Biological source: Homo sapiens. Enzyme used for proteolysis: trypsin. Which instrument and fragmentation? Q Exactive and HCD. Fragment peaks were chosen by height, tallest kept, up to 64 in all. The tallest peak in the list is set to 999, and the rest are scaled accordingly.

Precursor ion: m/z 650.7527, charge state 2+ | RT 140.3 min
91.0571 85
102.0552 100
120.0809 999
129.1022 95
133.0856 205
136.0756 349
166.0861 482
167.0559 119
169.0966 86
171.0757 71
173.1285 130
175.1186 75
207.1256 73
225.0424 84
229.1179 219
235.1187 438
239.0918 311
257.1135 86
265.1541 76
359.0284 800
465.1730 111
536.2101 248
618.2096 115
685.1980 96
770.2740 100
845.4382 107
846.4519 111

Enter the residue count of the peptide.
The peptide has 11 residues.

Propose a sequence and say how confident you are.
DDPHAC[Methylthio]YSTVF
Confidence: high

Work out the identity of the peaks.
y1 +F 166.09; y2 +V 265.15; b4 465.17; b5 +A 536.21; internal PH-CO 207.13; internal PH 235.12; imm F 120.08; imm Y 136.08

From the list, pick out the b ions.
b4 and b5.

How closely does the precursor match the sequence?
The deviation from the calculated m/z of 650.7523 is +0.6 ppm.

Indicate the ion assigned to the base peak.
At m/z 120.0809 the ion is imm F, which denotes the immonium ion of phenylalanine.